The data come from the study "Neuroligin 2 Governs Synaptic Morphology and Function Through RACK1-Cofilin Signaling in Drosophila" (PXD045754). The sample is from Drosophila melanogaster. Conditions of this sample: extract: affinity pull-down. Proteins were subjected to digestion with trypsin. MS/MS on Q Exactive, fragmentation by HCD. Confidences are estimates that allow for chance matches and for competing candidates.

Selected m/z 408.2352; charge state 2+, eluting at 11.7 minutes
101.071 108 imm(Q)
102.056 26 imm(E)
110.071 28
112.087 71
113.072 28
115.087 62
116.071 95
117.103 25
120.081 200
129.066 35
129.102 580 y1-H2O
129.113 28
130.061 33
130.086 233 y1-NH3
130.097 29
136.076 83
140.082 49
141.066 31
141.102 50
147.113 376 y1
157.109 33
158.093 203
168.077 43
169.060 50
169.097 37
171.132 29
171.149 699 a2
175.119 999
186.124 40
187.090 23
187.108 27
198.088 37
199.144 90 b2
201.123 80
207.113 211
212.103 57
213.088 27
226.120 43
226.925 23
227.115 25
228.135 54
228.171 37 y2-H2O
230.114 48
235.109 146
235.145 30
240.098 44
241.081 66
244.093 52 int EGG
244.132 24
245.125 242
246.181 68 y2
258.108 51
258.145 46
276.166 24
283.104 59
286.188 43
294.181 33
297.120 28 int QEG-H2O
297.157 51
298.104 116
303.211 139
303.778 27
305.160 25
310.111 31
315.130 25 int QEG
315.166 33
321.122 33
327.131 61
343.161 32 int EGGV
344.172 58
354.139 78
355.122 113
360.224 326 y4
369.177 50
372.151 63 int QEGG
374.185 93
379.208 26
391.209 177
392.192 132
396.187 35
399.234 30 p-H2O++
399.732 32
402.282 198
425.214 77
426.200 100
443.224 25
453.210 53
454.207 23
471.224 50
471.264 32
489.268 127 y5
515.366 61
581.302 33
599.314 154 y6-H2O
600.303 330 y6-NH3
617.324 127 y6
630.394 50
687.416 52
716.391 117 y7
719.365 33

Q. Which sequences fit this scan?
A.
1. VVQEGGVK: 99%

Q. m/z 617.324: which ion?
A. At m/z 617.324 the ion is y6, which denotes the last 6 residues (QEGGVK), charge 1+.

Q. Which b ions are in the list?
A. b2.

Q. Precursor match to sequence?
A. We calculate m/z 408.2347, so the error is +1.2 ppm.